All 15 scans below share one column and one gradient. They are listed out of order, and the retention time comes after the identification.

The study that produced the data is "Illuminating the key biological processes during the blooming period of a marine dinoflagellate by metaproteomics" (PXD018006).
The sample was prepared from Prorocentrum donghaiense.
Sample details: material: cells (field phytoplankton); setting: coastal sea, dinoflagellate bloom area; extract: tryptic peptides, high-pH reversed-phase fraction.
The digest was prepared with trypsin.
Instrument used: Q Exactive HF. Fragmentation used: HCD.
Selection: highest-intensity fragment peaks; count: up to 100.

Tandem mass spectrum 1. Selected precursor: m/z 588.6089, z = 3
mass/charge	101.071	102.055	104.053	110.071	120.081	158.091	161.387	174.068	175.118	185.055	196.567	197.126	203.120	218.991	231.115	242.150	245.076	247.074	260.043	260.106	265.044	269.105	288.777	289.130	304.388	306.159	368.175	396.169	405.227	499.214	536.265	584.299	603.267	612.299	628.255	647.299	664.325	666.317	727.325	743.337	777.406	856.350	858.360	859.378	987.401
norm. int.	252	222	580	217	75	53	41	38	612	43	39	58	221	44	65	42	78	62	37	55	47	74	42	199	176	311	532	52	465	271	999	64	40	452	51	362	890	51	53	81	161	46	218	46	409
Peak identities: y1 (175.118); y2 (306.159); y3 (405.227); y3++ (203.120); y4 (536.265); y5 (664.325); y6 (777.406); b2 (231.115); b3 (368.175); b4 (499.214); b5 (612.299); b6 (743.337); b7 (858.360); b8 (987.401); y1-NH3 (158.091); y2-NH3 (289.130); y5-NH3 (647.299); a5 (584.299); int(LQ) (242.150); int(DE) (245.076); int(MD) (247.074); int(QM) (260.106); int(HM) (269.105); Imm-Q (101.071); Imm-E (102.055); Imm-M (104.053); Imm-H (110.071)
Best hit: MVHMLMDELQMVMR (confident)
Retention time: 52.7 min

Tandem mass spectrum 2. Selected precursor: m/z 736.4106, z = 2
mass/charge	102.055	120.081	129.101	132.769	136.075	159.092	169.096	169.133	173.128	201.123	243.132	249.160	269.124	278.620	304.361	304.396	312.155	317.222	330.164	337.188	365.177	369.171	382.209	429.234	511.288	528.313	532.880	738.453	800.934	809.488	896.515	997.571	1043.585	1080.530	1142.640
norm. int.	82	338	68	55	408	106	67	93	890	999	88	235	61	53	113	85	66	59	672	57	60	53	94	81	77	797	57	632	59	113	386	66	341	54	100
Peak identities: y3 (317.222); y5 (528.313); y7 (738.453); y8 (809.488); y9 (896.515); y10 (1043.585); y11 (1142.640); b2 (201.123); b3 (330.164); b4 (429.234); y1-H2O (129.101); y5-NH3 (511.288); b3-H2O (312.155); a2 (173.128); int(AP) (169.096); int(LE) (243.132); int(PNG) (269.124); int(LPNG) (382.209); Imm-E (102.055); Imm-F (120.081)
Best hit: SLEVFSAPLPNGIK (confident)
Retention time: 42.2 min

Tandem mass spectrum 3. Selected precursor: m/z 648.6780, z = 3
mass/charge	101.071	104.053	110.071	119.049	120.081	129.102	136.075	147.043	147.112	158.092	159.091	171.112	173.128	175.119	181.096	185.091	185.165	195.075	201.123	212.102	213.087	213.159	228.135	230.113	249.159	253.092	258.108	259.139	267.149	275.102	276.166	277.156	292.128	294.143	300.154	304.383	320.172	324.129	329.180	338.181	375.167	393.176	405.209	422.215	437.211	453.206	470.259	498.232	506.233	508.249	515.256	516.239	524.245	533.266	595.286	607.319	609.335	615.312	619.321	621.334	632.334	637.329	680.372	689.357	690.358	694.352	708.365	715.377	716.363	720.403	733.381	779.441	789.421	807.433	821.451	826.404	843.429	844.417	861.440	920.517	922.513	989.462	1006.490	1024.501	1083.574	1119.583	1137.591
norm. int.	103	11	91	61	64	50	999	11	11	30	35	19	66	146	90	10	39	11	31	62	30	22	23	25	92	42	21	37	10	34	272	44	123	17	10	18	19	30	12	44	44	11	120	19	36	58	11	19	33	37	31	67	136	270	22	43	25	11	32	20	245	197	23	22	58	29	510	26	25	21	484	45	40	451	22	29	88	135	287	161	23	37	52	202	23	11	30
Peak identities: y1 (175.119); y2 (276.166); y3 (405.209); y4 (533.266); y5 (632.334); y6 (733.381); y7 (861.440); y8 (1024.501); y9 (1137.591); b2 (201.123); b3 (338.181); b4 (453.206); b5 (524.245); b6 (637.329); b7 (708.365); b8 (807.433); b9 (920.517); b10 (1083.574); y1-NH3 (158.092); y2-NH3 (259.139); y4-H2O (515.256); y4-NH3 (516.239); y5-NH3 (615.312); y6-H2O (715.377); y7-H2O (843.429); y7-NH3 (844.417); y7-H2O++ (422.215); y8-H2O (1006.490); y9-H2O (1119.583); b3-H2O (320.172); b5-H2O (506.233); b6-H2O (619.321); b7-H2O (690.358); b8-H2O (789.421); a2 (173.128); a6 (609.335); a7 (680.372); a8 (779.441); int(AV) (171.112); int(VL-CO) (185.165); int(QT-H2O) (212.102); int(VL) (213.159); int(VQ) (228.135); int(QT) (230.113); int(LY-CO) (249.159); int(HD) (253.092); int(QE) (258.108); int(LY) (277.156); int(YQ) (292.128); int(DAL) (300.154); int(HDA) (324.129); int(QTV) (329.180); int(YQT-H2O) (375.167); int(YQT) (393.176); int(LHDA) (437.211); Imm-Q (101.071); Imm-H (110.071); Imm-Y (136.075)
Best hit: SLHDALAVLYQTVQETR (confident)
Retention time: 53.9 min

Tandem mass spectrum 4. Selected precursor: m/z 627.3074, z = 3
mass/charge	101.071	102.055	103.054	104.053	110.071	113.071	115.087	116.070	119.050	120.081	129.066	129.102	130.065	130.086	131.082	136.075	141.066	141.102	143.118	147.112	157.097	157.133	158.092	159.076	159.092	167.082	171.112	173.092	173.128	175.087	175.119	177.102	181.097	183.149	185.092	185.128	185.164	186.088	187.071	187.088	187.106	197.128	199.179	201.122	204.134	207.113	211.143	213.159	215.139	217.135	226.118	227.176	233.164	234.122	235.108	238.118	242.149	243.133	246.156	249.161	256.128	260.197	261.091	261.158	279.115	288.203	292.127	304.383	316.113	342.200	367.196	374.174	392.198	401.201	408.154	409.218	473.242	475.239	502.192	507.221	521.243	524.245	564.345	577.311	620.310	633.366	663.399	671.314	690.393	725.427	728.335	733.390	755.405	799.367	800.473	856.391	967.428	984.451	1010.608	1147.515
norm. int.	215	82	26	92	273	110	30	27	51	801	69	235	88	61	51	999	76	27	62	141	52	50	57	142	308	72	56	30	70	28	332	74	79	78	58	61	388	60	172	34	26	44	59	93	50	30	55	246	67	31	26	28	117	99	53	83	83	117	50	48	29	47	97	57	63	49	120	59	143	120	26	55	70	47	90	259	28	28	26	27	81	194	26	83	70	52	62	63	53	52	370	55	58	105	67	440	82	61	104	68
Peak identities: y1 (175.119); y2 (246.156); y3 (409.218); y4 (524.245); y5 (671.314); y6 (728.335); y7 (799.367); y8 (856.391); y9 (984.451); y10 (1147.515); b2 (213.159); b3 (342.200); b4 (473.242); b5 (620.310); b6 (733.390); y1-NH3 (158.092); y4-NH3 (507.221); y9-NH3 (967.428); a2 (185.164); int(GA) (129.066); int(QG) (186.088); int(YA-CO) (207.113); int(LE-CO) (215.139); int(FI-CO) (233.164); int(YA) (235.108); int(LE) (243.133); int(EM) (261.091); int(FI) (261.158); int(MF) (279.115); int(YQ) (292.127); int(LEM) (374.174); int(MFI) (392.198); int(EMF) (408.154); int(LEMF) (521.243); Imm-Q (101.071); Imm-E (102.055); Imm-M (104.053); Imm-F (120.081); Imm-Y (136.075)
Best hit: VLEMFIYQGAGFDYAR (confident)
Retention time: 52.2 min

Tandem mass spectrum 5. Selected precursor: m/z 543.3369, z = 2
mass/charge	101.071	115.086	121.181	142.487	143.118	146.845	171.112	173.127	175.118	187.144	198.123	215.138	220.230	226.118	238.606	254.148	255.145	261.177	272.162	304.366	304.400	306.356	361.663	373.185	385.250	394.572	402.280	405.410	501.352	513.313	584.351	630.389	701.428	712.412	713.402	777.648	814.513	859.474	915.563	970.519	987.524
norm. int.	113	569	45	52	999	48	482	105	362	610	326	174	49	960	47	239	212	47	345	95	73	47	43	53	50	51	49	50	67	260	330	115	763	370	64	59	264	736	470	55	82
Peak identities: y1 (175.118); y3 (402.280); y4 (501.352); y5 (630.389); y6 (701.428); y7 (814.513); y8 (915.563); b2 (171.112); b3 (272.162); b4 (385.250); b3-H2O (254.148); a2 (143.118); int(TL-CO) (187.144); int(TL) (215.138)
Best hit: AVTLAEVVKR (confident)
Retention time: 27.4 min

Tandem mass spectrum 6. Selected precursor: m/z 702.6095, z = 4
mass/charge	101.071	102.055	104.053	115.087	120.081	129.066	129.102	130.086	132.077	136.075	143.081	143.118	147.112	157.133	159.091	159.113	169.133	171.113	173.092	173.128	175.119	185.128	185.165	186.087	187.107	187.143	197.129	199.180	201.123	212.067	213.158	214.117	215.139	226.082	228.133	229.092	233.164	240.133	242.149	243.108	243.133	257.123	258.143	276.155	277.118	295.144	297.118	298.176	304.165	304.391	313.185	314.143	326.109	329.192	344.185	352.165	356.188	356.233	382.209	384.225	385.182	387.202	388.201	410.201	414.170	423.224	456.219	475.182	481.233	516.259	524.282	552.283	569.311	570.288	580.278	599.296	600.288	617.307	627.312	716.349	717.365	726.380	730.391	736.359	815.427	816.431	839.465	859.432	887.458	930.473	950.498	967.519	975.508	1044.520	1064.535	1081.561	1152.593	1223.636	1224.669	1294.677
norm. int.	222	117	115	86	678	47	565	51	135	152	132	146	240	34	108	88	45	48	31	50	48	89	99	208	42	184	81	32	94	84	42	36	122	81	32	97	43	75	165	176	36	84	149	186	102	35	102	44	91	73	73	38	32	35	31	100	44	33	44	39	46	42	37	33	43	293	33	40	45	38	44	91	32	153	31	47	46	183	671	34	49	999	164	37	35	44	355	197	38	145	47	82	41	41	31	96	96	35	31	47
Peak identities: y1 (147.112); y2 (276.155); y3 (423.224); y4 (570.288); y5 (627.312); y6 (726.380); y7 (839.465); y8 (967.519); y9 (1081.561); y10 (1152.593); y11 (1223.636); y12 (1294.677); b4 (388.201); b5 (516.259); b6 (617.307); b7 (730.391); b8 (859.432); b9 (930.473); b10 (1044.520); y1-H2O (129.102); y1-NH3 (130.086); y2-H2O (258.143); y4-H2O (552.283); y8-NH3 (950.498); y9-NH3 (1064.535); y16-H2O++ (816.431); b6-H2O (599.296); int(AA-CO) (115.087); int(GA) (129.066); int(AA) (143.081); int(GI-CO) (143.118); int(IA-CO) (157.133); int(GI) (171.113); int(IA) (185.128); int(IV-CO) (185.165); int(AN) (186.087); int(TI-CO) (187.143); int(TI-H2O) (197.129); int(IV) (213.158); int(AAA) (214.117); int(TI) (215.139); int(NN) (229.092); int(QI) (242.149); int(NQ) (243.108); int(IE) (243.133); int(GAQ) (257.123); int(FE) (277.118); int(FF) (295.144); int(VGF) (304.165); int(AGIA) (313.185); int(ANQ) (314.143); int(GFF) (352.165); int(AANQ) (385.182); int(ANNN) (414.170); Imm-Q (101.071); Imm-E (102.055); Imm-M (104.053); Imm-F (120.081)
Best hit: KMGAQTIEANNNAGIAAANQIVGFFEK (confident)
Retention time: 52.9 min

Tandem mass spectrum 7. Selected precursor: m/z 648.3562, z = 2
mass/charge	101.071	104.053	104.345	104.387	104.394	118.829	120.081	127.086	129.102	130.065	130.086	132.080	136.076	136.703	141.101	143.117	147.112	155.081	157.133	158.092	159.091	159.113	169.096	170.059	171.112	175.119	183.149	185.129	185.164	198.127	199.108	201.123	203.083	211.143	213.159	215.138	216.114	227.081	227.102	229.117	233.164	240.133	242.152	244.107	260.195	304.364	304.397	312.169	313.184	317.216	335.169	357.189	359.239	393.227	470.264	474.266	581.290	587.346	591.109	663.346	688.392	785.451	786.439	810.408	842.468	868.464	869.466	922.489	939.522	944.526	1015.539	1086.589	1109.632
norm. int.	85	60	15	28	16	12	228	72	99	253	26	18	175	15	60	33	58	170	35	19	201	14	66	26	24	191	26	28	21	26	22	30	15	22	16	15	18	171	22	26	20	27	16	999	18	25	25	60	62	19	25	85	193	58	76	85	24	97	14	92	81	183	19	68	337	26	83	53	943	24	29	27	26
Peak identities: y1 (175.119); y3 (359.239); y4 (474.266); y5 (587.346); y6 (688.392); y7 (785.451); y7++ (393.227); y8 (842.468); y9 (939.522); y9++ (470.264); y11 (1109.632); b2 (244.107); b3 (357.189); y1-NH3 (158.092); y9-NH3 (922.489); a2 (216.114); int(PG-CO) (127.086); int(GI-CO) (143.117); int(PG) (155.081); int(AL-CO) (157.133); int(GI) (171.112); int(IP-CO) (183.149); int(AL) (185.129); int(PT) (199.108); int(LD-CO) (201.123); int(IP) (211.143); int(TL) (215.138); int(LD) (229.117); int(PGPTLD) (581.290); Imm-W (159.091)
Best hit: WGIPGPTLDALR (confident)
Retention time: 45.8 min

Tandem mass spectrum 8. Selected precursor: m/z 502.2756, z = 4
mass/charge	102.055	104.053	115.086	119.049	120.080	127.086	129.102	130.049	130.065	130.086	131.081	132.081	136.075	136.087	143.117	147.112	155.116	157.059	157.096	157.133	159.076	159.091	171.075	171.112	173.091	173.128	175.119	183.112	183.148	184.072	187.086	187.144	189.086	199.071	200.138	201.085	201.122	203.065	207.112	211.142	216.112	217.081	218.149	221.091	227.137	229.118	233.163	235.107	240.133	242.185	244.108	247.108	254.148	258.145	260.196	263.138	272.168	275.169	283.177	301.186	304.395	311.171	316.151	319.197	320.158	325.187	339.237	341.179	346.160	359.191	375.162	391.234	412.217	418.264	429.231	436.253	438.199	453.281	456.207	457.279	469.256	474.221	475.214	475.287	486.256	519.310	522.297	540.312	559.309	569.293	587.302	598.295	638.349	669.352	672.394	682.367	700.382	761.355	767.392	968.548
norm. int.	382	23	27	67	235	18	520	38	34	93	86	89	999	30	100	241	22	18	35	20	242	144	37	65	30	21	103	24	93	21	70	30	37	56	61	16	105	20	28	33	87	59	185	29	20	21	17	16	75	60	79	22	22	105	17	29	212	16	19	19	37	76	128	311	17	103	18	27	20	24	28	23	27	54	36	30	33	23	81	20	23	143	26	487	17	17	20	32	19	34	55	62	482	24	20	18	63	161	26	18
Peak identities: y1 (147.112); y2 (218.149); y3 (319.197); y4 (418.264); y5 (475.287); y6 (638.349); y7 (767.392); b2 (159.076); b4 (359.191); b5 (474.221); b6 (587.302); b7 (700.382); y1-H2O (129.102); y1-NH3 (130.086); y2-H2O (200.138); y2-NH3 (201.122); y3-H2O (301.186); y5-H2O (457.279); b3-H2O (254.148); b4-H2O (341.179); b5-H2O (456.207); b6-H2O (569.293); a2 (131.081); a6 (559.309); a7 (672.394); int(GL-CO) (143.117); int(GV) (157.096); int(GL) (171.112); int(TA) (173.091); int(PL-CO) (183.148); int(SE-CO) (189.086); int(SE-H2O) (199.071); int(SD) (203.065); int(PL) (211.142); int(SE) (217.081); int(YG) (221.091); int(DL) (229.118); int(GLS-H2O) (240.133); int(LK) (242.185); int(GLS) (258.145); int(LSD) (316.151); int(YGV) (320.158); int(PLN) (325.187); int(LKP) (339.237); int(PLNS) (412.217); int(LSDL) (429.231); int(KPLN) (453.281); Imm-E (102.055); Imm-Y (136.075)
Best hit: TGLSDLLKPLNSEYGVTAK (confident)
Retention time: 46.8 min

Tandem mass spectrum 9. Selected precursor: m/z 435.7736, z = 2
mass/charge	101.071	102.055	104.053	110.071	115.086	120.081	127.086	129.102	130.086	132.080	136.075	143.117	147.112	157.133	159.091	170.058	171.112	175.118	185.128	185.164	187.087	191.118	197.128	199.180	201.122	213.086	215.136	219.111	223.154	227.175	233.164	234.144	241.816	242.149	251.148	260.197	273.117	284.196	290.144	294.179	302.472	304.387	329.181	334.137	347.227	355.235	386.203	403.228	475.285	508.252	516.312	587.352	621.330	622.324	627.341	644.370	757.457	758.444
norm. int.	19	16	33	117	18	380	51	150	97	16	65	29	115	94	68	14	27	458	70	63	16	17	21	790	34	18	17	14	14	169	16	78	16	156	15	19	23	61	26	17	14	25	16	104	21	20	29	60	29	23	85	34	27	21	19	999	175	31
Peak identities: y1 (175.118); y2 (290.144); y3 (403.228); y4 (516.312); y5 (587.352); y5++ (294.179); y6 (644.370); y7 (757.457); b2 (227.175); b3 (284.196); b4 (355.235); y2-NH3 (273.117); y3-NH3 (386.203); y6-NH3 (627.341); a2 (199.180); int(LG-CO) (143.117); int(AL-CO) (157.133); int(LG) (171.112); int(AL) (185.128); int(LGA) (242.149)
Best hit: LLGALLDR (confident)
Retention time: 37.8 min

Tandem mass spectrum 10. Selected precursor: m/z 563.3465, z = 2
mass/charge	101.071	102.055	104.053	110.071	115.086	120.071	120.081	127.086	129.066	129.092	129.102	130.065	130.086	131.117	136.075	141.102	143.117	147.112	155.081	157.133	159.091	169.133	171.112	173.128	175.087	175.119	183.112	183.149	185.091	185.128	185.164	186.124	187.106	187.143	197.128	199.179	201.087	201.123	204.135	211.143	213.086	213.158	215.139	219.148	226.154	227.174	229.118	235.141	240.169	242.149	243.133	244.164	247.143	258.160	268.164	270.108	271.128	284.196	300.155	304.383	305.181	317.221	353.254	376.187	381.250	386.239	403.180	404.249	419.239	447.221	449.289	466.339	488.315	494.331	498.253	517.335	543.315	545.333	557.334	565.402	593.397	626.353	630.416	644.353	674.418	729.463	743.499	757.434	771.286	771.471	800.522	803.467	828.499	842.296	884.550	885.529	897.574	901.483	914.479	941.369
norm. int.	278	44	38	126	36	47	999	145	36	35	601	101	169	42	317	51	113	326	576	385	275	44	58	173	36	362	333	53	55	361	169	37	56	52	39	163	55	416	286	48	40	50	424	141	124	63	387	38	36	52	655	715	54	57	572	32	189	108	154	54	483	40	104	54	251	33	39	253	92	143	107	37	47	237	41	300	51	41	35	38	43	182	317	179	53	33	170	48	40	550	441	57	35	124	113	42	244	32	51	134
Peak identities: y1 (147.112); y2 (204.135); y3 (305.181); y4 (404.249); y5 (517.335); y6 (630.416); y7 (743.499); y8 (800.522); y9 (897.574); y9++ (449.289); b2 (229.118); y1-H2O (129.102); y1-NH3 (130.086); y2-H2O (186.124); y2-NH3 (187.106); y4-H2O (386.239); a2 (201.123); int(PGL) (268.164); int(DPG) (270.108); int(GLL) (284.196); int(PGLL) (381.250); int(PGLLL) (494.331); int(PGLLLV) (593.397)
Best hit: LDPGLLLVTGK (confident)
Retention time: 42.2 min

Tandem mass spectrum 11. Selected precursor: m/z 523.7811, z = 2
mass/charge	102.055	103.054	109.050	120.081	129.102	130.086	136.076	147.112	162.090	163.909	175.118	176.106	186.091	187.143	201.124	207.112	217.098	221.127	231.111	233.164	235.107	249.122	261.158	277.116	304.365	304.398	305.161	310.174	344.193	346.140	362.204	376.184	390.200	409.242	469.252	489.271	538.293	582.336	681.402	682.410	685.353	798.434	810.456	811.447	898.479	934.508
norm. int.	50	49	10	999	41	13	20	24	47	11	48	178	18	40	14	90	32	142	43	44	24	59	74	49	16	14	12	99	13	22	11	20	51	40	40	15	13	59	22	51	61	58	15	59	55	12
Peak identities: y1 (147.112); y2 (310.174); y3 (409.242); y5 (685.353); y6 (798.434); b2 (249.122); b3 (362.204); y1-H2O (129.102); y1-NH3 (130.086); b2-H2O (231.111); b3-H2O (344.193); a2 (221.127); int(LF-CO) (233.164); int(LF) (261.158); int(FE) (277.116); int(FEV) (376.184); int(LFE) (390.200); int(LFEV) (489.271); Imm-E (102.055); Imm-F (120.081); Imm-Y (136.076)
Best hit: FTLFEVYK (confident)
Retention time: 44.6 min

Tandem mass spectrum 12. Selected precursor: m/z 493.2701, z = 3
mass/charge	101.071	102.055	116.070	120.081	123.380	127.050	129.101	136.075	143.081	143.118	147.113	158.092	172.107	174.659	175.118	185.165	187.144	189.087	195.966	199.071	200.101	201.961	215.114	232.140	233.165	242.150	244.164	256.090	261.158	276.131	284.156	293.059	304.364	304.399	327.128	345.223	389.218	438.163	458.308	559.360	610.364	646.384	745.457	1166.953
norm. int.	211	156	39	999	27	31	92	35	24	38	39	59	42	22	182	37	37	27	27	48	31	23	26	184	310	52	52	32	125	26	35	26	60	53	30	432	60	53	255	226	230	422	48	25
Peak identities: y1 (175.118); y2 (232.140); y3 (345.223); y4 (458.308); y5 (559.360); y6 (646.384); y7 (745.457); b2 (261.158); b3 (389.218); y1-NH3 (158.092); y2-NH3 (215.114); a2 (233.165); int(QA-CO) (172.107); int(ST) (189.087); int(QA) (200.101); int(LQ) (242.150); Imm-Q (101.071); Imm-E (102.055); Imm-F (120.081)
Best hit: FLQAGSEVSTLLGR (confident)
Retention time: 42.8 min

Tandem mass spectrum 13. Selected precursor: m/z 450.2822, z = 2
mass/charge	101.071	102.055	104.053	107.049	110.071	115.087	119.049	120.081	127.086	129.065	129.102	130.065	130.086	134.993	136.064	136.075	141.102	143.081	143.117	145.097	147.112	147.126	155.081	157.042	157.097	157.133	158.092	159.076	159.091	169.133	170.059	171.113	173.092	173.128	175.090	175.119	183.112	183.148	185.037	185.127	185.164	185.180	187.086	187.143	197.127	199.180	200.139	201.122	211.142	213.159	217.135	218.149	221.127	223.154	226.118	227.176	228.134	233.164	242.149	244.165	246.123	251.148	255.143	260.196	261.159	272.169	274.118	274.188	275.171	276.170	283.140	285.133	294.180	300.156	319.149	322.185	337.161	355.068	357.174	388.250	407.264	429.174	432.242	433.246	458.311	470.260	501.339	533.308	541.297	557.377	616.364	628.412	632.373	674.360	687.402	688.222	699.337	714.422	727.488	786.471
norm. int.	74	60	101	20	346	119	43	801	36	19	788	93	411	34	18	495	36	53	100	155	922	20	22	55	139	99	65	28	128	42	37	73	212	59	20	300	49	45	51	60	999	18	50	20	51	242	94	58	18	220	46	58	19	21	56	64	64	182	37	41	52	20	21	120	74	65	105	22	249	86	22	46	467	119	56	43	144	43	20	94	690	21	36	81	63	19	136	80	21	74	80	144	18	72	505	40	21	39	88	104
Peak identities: y1 (147.112); y2 (218.149); y3 (275.171); y4 (388.250); y5 (501.339); y6 (616.364); y7 (687.402); y8 (786.471); b2 (213.159); y1-H2O (129.102); y1-NH3 (130.086); y2-H2O (200.139); y2-NH3 (201.122); a2 (185.164); int(LGA) (242.149); int(ADL) (300.156)
Best hit: LVADLLGAK (confident)
Retention time: 35.0 min

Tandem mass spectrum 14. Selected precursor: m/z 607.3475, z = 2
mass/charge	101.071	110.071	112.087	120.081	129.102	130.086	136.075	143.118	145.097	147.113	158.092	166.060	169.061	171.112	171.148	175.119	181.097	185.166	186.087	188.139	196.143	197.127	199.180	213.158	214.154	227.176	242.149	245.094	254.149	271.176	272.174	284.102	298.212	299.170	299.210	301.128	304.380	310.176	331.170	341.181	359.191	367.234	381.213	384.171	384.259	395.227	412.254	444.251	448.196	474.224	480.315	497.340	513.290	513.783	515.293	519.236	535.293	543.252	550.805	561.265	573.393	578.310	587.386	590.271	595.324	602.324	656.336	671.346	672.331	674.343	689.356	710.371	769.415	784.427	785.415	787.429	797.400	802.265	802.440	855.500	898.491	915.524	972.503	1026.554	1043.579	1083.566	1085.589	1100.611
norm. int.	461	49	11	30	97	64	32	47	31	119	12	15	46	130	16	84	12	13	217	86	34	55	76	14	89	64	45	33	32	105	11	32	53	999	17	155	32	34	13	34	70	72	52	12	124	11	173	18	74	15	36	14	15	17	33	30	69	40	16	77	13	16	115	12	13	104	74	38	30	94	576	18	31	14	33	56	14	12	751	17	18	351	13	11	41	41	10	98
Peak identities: y1 (147.113); y3 (359.191); y4 (515.293); y5 (602.324); y6 (689.356); y7 (802.440); y8 (915.524); y9 (1043.579); y10 (1100.611); y10++ (550.805); b2 (171.112); b3 (299.170); b4 (412.254); b8 (855.500); y1-H2O (129.102); y1-NH3 (130.086); y3-H2O (341.181); y6-H2O (671.346); y6-NH3 (672.331); y7-H2O (784.427); y7-NH3 (785.415); y8-NH3 (898.491); y9-NH3 (1026.554); y9-H2O++ (513.290); y9-NH3++ (513.783); y10-NH3 (1083.566); b4-NH3 (395.227); a2 (143.118); a3 (271.176); a4 (384.259); int(GQ-CO) (158.092); int(GQ) (186.087); int(II-CO) (199.180); int(QI-CO) (214.154); int(II) (227.176); int(QI) (242.149); int(SSR) (331.170); Imm-Q (101.071); Imm-R-NH3 (112.087)
Best hit: IGQIISSRPDK (confident)
Retention time: 18.3 min

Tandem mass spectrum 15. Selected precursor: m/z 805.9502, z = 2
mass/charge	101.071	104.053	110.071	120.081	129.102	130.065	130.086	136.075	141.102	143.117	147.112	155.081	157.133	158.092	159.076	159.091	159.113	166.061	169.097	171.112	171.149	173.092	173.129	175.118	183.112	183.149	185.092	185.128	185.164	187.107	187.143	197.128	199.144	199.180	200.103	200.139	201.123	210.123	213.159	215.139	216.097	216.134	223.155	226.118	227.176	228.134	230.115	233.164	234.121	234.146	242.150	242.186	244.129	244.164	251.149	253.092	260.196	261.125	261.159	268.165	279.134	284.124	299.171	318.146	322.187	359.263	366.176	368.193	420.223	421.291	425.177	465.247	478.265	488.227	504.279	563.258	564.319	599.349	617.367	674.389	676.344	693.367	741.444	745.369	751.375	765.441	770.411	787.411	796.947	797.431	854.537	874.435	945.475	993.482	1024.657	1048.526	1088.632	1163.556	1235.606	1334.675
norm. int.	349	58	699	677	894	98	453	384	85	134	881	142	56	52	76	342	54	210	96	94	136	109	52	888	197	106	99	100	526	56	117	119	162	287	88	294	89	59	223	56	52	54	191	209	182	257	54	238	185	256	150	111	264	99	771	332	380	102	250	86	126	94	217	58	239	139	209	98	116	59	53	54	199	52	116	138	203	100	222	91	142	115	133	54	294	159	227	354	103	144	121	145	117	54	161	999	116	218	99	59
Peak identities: y1 (147.112); y2 (260.196); y3 (359.263); y10 (1088.632); b2 (228.134); b3 (299.171); b7 (693.367); y1-H2O (129.102); y1-NH3 (130.086); y2-H2O (242.186); y7-CH4SO (741.444); y8-CH4SO (854.537); b2-H2O (210.123); b4-H2O (368.193); b6-NH3 (563.258); b10-NH3 (993.482); b12-NH3 (1235.606); b13-NH3 (1334.675); a1 (101.071); a2 (200.139); parent-H2O++ (796.947); parent-NH3++ (797.431); int(IGM[+15.9949]) (318.146); Imm-M (104.053); Imm-H (110.071)
Best hit: QVASHGIIGM[+15.9949]LEVIK (confident)
Retention time: 38.0 min